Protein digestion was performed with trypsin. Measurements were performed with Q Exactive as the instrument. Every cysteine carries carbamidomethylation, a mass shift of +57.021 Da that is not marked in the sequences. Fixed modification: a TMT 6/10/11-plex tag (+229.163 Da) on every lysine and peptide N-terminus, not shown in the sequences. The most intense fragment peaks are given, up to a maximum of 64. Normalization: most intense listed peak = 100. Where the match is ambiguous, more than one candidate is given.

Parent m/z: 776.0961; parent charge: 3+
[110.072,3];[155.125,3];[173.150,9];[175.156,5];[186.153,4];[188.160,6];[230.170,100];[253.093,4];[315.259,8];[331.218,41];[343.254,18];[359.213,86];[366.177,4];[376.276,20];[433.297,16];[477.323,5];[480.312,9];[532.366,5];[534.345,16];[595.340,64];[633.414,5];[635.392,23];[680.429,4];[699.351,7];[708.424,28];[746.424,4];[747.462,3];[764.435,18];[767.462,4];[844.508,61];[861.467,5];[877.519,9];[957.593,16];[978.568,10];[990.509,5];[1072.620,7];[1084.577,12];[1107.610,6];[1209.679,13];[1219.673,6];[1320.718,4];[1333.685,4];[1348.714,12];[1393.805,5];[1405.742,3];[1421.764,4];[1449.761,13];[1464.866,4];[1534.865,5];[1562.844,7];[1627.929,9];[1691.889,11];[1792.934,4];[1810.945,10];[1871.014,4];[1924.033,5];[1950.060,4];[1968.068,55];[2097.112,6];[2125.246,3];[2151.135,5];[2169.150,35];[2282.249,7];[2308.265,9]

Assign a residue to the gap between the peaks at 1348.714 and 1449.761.
A difference of 101.047 is observed; it matches threonine (T), residue mass 101.048.

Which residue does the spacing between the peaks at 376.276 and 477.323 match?
The gap equals 101.047 and corresponds to threonine (T), which has a residue mass of 101.048.

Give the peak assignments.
{"intact tag": 230.170, "b1": 359.213, "y14": 1968.068, "a1": 331.218, "y4": 635.392, "y1": 376.276, "y5": 764.435, "y3": 534.345, "b9": 1449.761, "b8": 1348.714, "b11": 1691.889, "y7": 978.568, "y10": 1627.929, "y6": 877.519, "b5": 699.351, "b10": 1562.844, "b7": 1219.673, "y8": 1107.610, "y2": 477.323, "int(PGGEYK)": 861.467, "y9": 1464.866, "b12": 1792.934, "a8": 1320.718, "a9": 1421.764, "y5-H2O": 746.424, "y14-H2O": 1950.060, "y13": 1871.014}

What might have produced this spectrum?
EPGGEYKETIETGTK
Estimated probability: 99%

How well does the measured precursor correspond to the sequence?
By calculation the m/z is 776.0964, which means an error of -0.3 ppm.

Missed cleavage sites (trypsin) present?
Count: 1. Location: after K7.

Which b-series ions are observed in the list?
b1, b5, b7, b8, b9, b10, b11 and b12.